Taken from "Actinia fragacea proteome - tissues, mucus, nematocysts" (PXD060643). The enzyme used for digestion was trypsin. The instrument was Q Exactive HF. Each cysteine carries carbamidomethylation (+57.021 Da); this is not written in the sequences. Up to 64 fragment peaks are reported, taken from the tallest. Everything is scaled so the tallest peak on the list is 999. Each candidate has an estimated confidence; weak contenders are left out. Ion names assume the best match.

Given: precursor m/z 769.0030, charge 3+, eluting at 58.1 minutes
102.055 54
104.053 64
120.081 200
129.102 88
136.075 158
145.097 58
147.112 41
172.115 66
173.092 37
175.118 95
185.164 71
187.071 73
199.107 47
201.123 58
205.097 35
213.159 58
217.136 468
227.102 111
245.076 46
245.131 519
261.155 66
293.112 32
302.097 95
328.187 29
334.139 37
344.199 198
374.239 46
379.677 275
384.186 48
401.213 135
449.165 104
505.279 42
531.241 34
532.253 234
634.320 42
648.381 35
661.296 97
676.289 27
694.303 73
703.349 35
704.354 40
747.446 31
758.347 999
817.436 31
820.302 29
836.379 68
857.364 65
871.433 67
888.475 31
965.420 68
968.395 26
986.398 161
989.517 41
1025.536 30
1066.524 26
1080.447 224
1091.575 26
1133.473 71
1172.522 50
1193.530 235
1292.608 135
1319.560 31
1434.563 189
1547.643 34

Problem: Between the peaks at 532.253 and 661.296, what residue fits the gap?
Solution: The difference is 129.043, which corresponds to glutamate (E), residue mass 129.043.

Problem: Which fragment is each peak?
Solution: 175.118 = y1 +R | 401.213 = y3 +PE | 532.253 = y4 +M | 661.296 = y5 +E | 758.347 = y6 +P | 379.677 = y6^2+ | 871.433 = y7 +I | 1172.522 = y10 +GED | 531.241 = b5 | 694.303 = b6 +Y | 857.364 = b7 +Y | 986.398 = b8 +E | 1133.473 = b9 +F | 1434.563 = b12 +GED | 1547.643 = b13 +I | 384.186 = y3-17 | 1080.447 = y18-17^2+ | 676.289 = b6-18 | 968.395 = b8-18 | 187.071 = int GE | 199.107 = int PE-28 | 205.097 = int FG | 227.102 = int PE | 245.076 = int ED | 293.112 = int YE | 302.097 = int EDG | 334.139 = int EFG | 449.165 = int FGED | 102.055 = imm E | 104.053 = imm M | 120.081 = imm F | 136.075 = imm Y

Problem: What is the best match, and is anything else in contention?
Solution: KEDGTYYEFGEDIPEMPER (firm)

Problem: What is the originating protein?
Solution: Asparagine--tRNA ligase, cytoplasmic (LOC116293898, A0A6P8HQ84, Actinia tenebrosa), residues 470 to 488.

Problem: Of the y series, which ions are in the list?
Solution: y1, y3, y4, y5, y6, y7 and y10.

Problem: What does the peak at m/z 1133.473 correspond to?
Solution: What appears at m/z 1133.473 is b9, namely the first 9 residues (KEDGTYYEF), charge 1+.

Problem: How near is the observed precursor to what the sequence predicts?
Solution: Theoretical m/z 769.0037; mass error -0.9 ppm.